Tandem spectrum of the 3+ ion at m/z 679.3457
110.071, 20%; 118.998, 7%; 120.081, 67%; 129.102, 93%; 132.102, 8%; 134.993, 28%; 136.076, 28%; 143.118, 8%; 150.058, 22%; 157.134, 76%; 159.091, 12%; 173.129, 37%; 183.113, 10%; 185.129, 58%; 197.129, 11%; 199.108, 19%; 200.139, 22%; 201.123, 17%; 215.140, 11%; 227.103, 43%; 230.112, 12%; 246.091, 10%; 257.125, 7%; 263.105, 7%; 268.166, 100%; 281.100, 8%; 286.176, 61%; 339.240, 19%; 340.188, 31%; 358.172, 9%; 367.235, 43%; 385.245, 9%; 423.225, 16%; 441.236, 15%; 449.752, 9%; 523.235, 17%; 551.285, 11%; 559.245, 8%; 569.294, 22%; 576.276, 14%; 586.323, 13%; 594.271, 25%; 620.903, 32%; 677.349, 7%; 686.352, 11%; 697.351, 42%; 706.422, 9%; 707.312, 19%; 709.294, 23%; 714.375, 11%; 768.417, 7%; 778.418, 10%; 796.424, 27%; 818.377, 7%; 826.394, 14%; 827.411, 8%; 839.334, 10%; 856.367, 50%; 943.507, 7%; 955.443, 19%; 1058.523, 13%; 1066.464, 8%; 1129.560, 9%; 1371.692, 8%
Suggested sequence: ALTVPELTQQVFDAKNMM
Assignment confidence: 99%
Modified residues: none; Monoisotopic mass: 2035.0118 Da; Cleavages seen: 10 of 17; Protein: Tubulin beta chain (TUBB, P07437); Residues: 283-300; Taxon: Homo sapiens; Precursor neutral mass: 2035.015 Da
Interpreted peaks:
110.071, 20% "unknown"; 118.998, 7% "unknown"; 120.081, 67% "Imm-F"; 129.102, 93% "unknown"; 132.102, 8% "unknown"; 134.993, 28% "unknown"; 136.076, 28% "unknown"; 143.118, 8% "unknown"; 150.058, 22% "y1"; 157.134, 76% "a2"; 159.091, 12% "unknown"; 173.129, 37% "internal-TV-CO"; 183.113, 10% "internal-TV-H2O"; 185.129, 58% "b2"; 197.129, 11% "internal-VP"; 199.108, 19% "internal-PE-CO"; 200.139, 22% "internal-AK"; 201.123, 17% "internal-TV"; 215.140, 11% "internal-LT"; 227.103, 43% "internal-PE"; 230.112, 12% "internal-TQ"; 246.091, 10% "internal-NM"; 257.125, 7% "internal-QQ"; 263.105, 7% "internal-FD"; 268.166, 100% "b3-H2O"; 281.100, 8% "y2"; 286.176, 61% "b3"; 339.240, 19% "unknown"; 340.188, 31% "internal-PEL"; 358.172, 9% "internal-TQQ"; 367.235, 43% "b4-H2O"; 385.245, 9% "b4"; 423.225, 16% "unknown"; 441.236, 15% "internal-PELT"; 449.752, 9% "unknown"; 523.235, 17% "y4"; 551.285, 11% "unknown"; 559.245, 8% "unknown"; 569.294, 22% "internal-PELTQ"; 576.276, 14% "unknown"; 586.323, 13% "unknown"; 594.271, 25% "y5"; 620.903, 32% "unknown"; 677.349, 7% "unknown"; 686.352, 11% "unknown"; 697.351, 42% "internal-PELTQQ"; 706.422, 9% "b7-H2O"; 707.312, 19% "unknown"; 709.294, 23% "y6"; 714.375, 11% "unknown"; 768.417, 7% "unknown"; 778.418, 10% "unknown"; 796.424, 27% "unknown"; 818.377, 7% "unknown"; 826.394, 14% "y14^2"; 827.411, 8% "unknown"; 839.334, 10% "y7-NH3"; 856.367, 50% "y7"; 943.507, 7% "unknown"; 955.443, 19% "y8"; 1058.523, 13% "unknown"; 1066.464, 8% "y9-NH3"; 1129.560, 9% "unknown"; 1371.692, 8% "unknown"

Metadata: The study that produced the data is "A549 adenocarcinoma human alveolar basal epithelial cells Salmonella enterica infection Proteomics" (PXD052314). The study's record names Escherichia coli and Homo sapiens. The samples were not digested with a protease. Mass spectrometer Orbitrap Exploris 480, fragmentation HCD.